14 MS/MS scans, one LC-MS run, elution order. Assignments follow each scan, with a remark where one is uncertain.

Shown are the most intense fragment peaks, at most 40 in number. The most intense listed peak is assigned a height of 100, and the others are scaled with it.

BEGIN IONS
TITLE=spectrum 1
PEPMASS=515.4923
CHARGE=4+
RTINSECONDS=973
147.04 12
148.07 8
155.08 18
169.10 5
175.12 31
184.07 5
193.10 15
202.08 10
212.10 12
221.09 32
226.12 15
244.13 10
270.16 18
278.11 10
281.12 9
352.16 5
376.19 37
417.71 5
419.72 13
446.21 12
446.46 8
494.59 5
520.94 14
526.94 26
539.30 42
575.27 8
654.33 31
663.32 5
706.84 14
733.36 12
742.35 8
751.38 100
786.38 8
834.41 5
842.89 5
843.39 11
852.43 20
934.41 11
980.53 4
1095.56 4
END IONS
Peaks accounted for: nothing assigned
Leading candidate: none found

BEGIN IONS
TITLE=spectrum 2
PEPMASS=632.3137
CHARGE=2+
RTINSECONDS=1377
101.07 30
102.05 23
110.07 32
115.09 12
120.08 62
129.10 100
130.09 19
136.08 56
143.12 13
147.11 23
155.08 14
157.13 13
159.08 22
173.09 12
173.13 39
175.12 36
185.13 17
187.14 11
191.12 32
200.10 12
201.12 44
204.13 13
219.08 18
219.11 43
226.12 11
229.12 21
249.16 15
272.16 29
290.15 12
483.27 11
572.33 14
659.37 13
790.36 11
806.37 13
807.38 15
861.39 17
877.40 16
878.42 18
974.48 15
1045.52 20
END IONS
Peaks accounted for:
147.11 → y(1)
572.33 → y(5)
659.37 → y(6)
974.48 → y(8)
1045.52 → y(9)
219.11 → b(2)
290.15 → b(3)
129.10 → y(1)-H2O
130.09 → y(1)-NH3
191.12 → a(2)
101.07 → immonium Q
102.05 → immonium E
120.08 → immonium F
Leading candidate: FAAE[+57.0215]ESPVTQK
Match confidence: 45%
Alternative assignments: FAAEE[+57.0215]SPVTQK - 30%
The fragments leave the site open.

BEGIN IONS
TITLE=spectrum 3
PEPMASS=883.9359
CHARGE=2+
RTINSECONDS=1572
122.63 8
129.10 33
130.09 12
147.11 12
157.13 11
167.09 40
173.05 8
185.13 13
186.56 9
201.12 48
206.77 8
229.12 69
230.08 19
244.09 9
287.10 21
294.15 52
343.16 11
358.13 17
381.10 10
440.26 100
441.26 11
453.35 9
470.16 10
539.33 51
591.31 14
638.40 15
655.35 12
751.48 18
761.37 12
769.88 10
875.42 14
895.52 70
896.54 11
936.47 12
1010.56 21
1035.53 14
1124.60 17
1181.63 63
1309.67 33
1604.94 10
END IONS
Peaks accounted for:
147.11 → y(1)
440.26 → y(3)
539.33 → y(4)
638.40 → y(5)
751.48 → y(6)
895.52 → y(8)
1010.56 → y(9)
1124.60 → y(10)
1181.63 → y(11)
591.31 → y(11)²⁺
1309.67 → y(13)
655.35 → y(13)²⁺
769.88 → y(15)²⁺
229.12 → b(2)
343.16 → b(3)
129.10 → y(1)-H2O
130.09 → y(1)-NH3
761.37 → y(15)-NH3²⁺
201.12 → a(2)
875.42 → parent-NH3²⁺
173.05 → int DG
230.08 → int ND
244.09 → int EN
287.10 → int NDG
294.15 → int VH[+57.0215]
358.13 → int NDGA
Leading candidate: VENDGAGNDGSLVVH[+57.0215]VK
Match confidence: 75%

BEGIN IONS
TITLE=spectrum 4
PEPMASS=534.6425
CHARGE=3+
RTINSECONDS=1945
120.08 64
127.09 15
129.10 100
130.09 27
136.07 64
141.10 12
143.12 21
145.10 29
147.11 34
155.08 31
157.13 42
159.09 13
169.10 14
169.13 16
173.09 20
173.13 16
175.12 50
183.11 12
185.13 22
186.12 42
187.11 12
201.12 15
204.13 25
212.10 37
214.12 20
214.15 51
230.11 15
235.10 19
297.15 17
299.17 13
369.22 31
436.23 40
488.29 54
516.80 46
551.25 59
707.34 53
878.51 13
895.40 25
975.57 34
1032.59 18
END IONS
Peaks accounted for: nothing assigned
Leading candidate: none found

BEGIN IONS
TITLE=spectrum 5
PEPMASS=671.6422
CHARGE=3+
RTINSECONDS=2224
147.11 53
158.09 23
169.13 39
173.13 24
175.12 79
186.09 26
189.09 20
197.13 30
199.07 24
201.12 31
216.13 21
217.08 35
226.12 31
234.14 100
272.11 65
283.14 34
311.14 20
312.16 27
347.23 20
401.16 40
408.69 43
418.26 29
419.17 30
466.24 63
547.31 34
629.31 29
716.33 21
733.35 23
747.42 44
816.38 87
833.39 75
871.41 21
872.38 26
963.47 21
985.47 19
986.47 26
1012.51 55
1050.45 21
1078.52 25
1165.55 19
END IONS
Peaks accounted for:
147.11 → y(1)
234.14 → y(2)
347.23 → y(3)
418.26 → y(4)
547.31 → y(5)
747.42 → y(7)
1078.52 → y(10)
1165.55 → y(11)
733.35 → y(14)²⁺
871.41 → y(16)²⁺
272.11 → b(2)
419.17 → b(3)
216.13 → y(2)-H2O
201.12 → y(4)-NH3²⁺
401.16 → b(3)-H2O
Leading candidate: C[+39.9949]KFEGDKSDSESLEAISK
Match confidence: 75%

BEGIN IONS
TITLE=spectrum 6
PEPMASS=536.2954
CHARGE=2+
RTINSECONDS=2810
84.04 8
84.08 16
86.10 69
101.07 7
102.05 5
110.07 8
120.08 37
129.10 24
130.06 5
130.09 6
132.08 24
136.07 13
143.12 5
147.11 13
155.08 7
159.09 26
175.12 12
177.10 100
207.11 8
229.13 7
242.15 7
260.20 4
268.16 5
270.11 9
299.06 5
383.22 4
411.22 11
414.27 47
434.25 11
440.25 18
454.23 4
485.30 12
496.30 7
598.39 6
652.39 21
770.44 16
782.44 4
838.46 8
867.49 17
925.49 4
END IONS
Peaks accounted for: nothing assigned
Leading candidate: unassigned

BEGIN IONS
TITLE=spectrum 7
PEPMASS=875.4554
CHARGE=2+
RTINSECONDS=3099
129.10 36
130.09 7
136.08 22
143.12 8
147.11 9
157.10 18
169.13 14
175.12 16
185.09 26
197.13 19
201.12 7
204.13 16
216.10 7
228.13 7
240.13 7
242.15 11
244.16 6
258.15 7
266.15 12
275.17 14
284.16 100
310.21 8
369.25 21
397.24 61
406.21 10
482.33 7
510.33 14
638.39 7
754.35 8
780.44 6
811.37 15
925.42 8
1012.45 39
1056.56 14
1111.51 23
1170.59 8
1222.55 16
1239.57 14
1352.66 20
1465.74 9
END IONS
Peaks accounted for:
147.11 → y(1)
204.13 → y(2)
275.17 → y(3)
406.21 → y(4)
754.35 → y(8)
811.37 → y(9)
925.42 → y(10)
1012.45 → y(11)
1111.51 → y(12)
1239.57 → y(13)
1352.66 → y(14)
1465.74 → y(15)
185.09 → b(2)
284.16 → b(3)
397.24 → b(4)
510.33 → b(5)
638.39 → b(6)
129.10 → y(1)-H2O
130.09 → y(1)-NH3
258.15 → y(3)-NH3
1222.55 → y(13)-NH3
266.15 → b(3)-H2O
157.10 → a(2)
369.25 → a(4)
482.33 → a(5)
169.13 → int PV-CO
197.13 → int PV
228.13 → int QV
242.15 → int IQ
310.21 → int PVI
Leading candidate: SPVIIQVSNGGGSFMAGK as its M+1 isotope
Match confidence: 99%
Elemental formula: C76H125N21O24S; Cleavages seen: 13 of 17; Protein's organism: Phaeodactylum tricornutum

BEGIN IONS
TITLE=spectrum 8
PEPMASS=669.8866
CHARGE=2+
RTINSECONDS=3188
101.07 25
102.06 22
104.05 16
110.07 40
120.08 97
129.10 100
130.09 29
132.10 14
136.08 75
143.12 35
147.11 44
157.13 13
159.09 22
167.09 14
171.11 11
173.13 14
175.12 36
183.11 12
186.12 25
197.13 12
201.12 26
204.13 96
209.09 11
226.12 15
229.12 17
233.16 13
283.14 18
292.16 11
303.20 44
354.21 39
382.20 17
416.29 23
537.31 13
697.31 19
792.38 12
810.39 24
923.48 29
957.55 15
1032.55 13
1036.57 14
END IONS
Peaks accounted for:
147.11 → y(1)
204.13 → y(2)
303.20 → y(3)
416.29 → y(4)
957.55 → y(9)
226.12 → b(2)
283.14 → b(3)
382.20 → b(4)
697.31 → b(7)
810.39 → b(8)
923.48 → b(9)
1036.57 → b(10)
129.10 → y(1)-H2O
130.09 → y(1)-NH3
186.12 → y(2)-H2O
209.09 → b(2)-NH3
792.38 → b(8)-H2O
354.21 → a(4)
102.06 → immonium E
Leading candidate: KN[-17.0265]GVEADLILVGK
Match confidence: 75%

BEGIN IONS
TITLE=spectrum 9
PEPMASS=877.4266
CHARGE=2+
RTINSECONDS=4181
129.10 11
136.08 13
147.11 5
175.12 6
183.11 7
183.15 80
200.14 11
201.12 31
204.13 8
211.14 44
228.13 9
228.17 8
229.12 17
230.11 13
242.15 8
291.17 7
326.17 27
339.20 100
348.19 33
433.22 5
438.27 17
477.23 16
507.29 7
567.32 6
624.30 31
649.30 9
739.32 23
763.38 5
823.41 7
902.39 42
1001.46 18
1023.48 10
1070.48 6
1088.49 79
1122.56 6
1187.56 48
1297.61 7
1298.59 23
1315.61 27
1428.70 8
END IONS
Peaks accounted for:
147.11 → y(1)
204.13 → y(2)
291.17 → y(3)
348.19 → y(4)
477.23 → y(5)
624.30 → y(6)
739.32 → y(7)
902.39 → y(8)
1001.46 → y(9)
1088.49 → y(10)
1187.56 → y(11)
1315.61 → y(12)
1428.70 → y(13)
763.38 → y(14)²⁺
229.12 → b(2)
326.17 → b(3)
129.10 → y(1)-H2O
1070.48 → y(10)-H2O
1297.61 → y(12)-H2O
1298.59 → y(12)-NH3
649.30 → y(12)-H2O²⁺
201.12 → a(2)
183.15 → int LP-CO
200.14 → int QV-CO
211.14 → int LP
228.13 → int QV
242.15 → int IQ
339.20 → int PIQ
438.27 → int PIQV
136.08 → immonium Y
Leading candidate: DLPIQVSVYDFEGSGK
Match confidence: 90%
Elemental formula: C79H120N18O27; Cleavages seen: 14 of 15; Protein's organism: Phaeodactylum tricornutum

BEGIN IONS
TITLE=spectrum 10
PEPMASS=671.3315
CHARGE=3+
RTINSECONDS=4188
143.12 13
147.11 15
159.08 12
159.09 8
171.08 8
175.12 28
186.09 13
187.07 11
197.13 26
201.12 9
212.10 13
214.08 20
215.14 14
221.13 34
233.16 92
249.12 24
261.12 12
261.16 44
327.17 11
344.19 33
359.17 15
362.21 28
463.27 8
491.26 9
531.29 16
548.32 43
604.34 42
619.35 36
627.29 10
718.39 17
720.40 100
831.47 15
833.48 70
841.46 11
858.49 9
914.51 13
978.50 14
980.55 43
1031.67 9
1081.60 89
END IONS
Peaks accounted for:
147.11 → y(1)
197.13 → y(3)²⁺
604.34 → y(5)
718.39 → y(6)
831.47 → y(7)
978.50 → y(8)
214.08 → b(2)-H2O
327.17 → b(3)-H2O
Leading candidate: [+57.0215]-SSIFDADAGIM[+15.9949]LNPNFVK
Match confidence: 35%

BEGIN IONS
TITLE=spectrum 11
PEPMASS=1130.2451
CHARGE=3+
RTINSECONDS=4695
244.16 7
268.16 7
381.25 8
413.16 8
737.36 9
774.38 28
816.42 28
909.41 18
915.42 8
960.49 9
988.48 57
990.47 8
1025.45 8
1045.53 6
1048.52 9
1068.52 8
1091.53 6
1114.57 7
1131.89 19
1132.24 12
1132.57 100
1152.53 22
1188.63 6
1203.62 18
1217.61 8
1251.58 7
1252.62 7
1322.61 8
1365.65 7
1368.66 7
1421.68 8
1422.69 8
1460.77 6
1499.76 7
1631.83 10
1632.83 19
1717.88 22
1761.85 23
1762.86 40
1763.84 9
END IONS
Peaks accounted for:
960.49 → y(8)
1132.57 → y(10)
1203.62 → y(11)
1114.57 → y(22)²⁺
1422.69 → y(28)²⁺
1045.53 → b(10)
268.16 → int GPI
Leading candidate: SLSKQISGM[+15.9949]PDKGPIPAAMSATATAPTSTWVNR as its M+1 isotope
Match confidence: 45%
Alternative assignments: SLSKQISGMPDKGPIPAAM[+15.9949]SATATAPTSTWVNR as its M+1 isotope - 10%
The fragments leave the site open.

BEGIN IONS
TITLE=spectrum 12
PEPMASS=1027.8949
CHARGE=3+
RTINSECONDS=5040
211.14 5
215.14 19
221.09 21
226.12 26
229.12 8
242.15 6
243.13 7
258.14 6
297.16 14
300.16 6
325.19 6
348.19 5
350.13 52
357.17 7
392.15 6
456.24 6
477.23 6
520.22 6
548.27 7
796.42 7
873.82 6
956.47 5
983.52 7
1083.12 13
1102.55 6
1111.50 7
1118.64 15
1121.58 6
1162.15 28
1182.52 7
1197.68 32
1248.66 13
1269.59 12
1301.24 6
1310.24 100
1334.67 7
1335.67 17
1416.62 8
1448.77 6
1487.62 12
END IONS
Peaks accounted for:
983.52 → y(10)
1083.12 → y(20)²⁺
1118.64 → y(21)²⁺
1162.15 → y(22)²⁺
1197.68 → y(23)²⁺
1310.24 → y(25)²⁺
221.09 → b(2)
350.13 → b(3)
1301.24 → y(25)-H2O²⁺
211.14 → int IP
215.14 → int EI-CO
226.12 → int PQ
243.13 → int EI
297.16 → int PQA
300.16 → int GEI
348.19 → int YLA
477.23 → int EYLA
Leading candidate: YGEIPQASAIPLEYLALLRPAAE[+57.0215]GAAALR
Match confidence: 30%

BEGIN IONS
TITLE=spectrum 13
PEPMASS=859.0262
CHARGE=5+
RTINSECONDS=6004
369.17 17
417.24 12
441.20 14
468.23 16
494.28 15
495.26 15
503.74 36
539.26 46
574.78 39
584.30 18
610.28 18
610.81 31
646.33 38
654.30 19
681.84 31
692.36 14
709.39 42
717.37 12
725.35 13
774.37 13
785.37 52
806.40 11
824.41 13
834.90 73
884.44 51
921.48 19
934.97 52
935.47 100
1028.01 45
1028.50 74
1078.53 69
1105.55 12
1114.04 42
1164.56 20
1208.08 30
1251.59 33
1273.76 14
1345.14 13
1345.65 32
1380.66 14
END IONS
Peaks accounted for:
494.28 → y(3)
584.30 → y(9)²⁺
785.37 → y(12)²⁺
834.90 → y(13)²⁺
884.44 → y(14)²⁺
934.97 → y(15)²⁺
1028.01 → y(16)²⁺
1078.53 → y(17)²⁺
1114.04 → y(18)²⁺
1164.56 → y(19)²⁺
1208.08 → y(20)²⁺
1251.59 → y(21)²⁺
709.39 → b(7)
824.41 → b(8)
1105.55 → y(18)-NH3²⁺
692.36 → b(7)-NH3
806.40 → b(8)-H2O
1345.65 → b(14)-NH3
369.17 → int GVDP
441.20 → int DPVE
495.26 → int PQP[+15.9949]GV
935.47 → y(15)²⁺ 13C
Leading candidate: ITPQP[+15.9949]GVDPVEAAAAVAGESSTATWTVVWTDLLTAC[+57.0215]DRYR
Match confidence: 35%

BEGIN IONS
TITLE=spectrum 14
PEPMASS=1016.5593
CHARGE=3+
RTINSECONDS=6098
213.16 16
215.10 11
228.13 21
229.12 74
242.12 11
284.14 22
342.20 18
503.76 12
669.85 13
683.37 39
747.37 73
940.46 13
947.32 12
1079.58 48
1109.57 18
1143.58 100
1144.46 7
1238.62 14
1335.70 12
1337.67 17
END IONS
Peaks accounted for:
747.37 → y(7)
1143.58 → y(10)
229.12 → b(2)
342.20 → b(3)
940.46 → b(9)
1238.62 → b(12)
683.37 → y(7)-CH4SO
1079.58 → y(10)-CH4SO
213.16 → int VL
228.13 → int QV
284.14 → int PW
Leading candidate: VEIPDGSEILGQVLLVQIPWLPSM[+15.9949]APTK as its M+1 isotope
Match confidence: 80%

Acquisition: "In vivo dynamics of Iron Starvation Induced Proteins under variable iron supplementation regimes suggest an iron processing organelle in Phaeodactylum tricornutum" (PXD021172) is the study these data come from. The sample derives from Phaeodactylum tricornutum. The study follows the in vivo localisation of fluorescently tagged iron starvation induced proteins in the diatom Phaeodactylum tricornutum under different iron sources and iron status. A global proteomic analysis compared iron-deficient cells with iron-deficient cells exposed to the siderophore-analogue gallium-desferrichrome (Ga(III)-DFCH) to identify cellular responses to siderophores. Sample conditions: material: cells. Proteins were digested with trypsin. Spectra were acquired on Q Exactive Plus.